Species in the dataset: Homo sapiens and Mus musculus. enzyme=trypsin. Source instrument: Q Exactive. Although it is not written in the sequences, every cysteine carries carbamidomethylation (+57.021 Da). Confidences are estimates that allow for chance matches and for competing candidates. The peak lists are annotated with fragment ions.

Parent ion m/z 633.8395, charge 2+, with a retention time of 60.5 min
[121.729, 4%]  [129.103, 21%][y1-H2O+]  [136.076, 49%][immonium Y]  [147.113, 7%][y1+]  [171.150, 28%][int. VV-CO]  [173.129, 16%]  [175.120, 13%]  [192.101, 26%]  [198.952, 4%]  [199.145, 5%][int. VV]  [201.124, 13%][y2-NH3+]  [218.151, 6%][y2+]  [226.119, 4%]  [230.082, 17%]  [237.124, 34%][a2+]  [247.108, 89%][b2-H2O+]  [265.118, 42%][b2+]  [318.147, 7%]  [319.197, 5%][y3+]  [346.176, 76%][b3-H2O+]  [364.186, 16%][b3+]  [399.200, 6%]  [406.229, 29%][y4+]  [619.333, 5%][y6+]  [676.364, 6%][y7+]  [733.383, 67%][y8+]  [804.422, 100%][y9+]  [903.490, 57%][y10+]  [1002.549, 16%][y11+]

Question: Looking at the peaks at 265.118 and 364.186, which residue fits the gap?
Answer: That is a gap of 99.068, so it matches valine (V) (residue mass 99.068).

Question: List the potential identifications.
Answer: YTVVAGGNVSTAK (confidence 0.99)

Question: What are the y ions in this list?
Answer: y1, y2, y3, y4, y6, y7, y8, y9, y10 and y11.

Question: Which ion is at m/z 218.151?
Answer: The identity of the m/z 218.151 peak is y2+: the last 2 residues (AK), charge 1+.

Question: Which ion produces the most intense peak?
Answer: Identity of m/z 804.422: y9+ - the last 9 residues (AGGNVSTAK), charge 1+.

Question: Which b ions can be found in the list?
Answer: b2 and b3.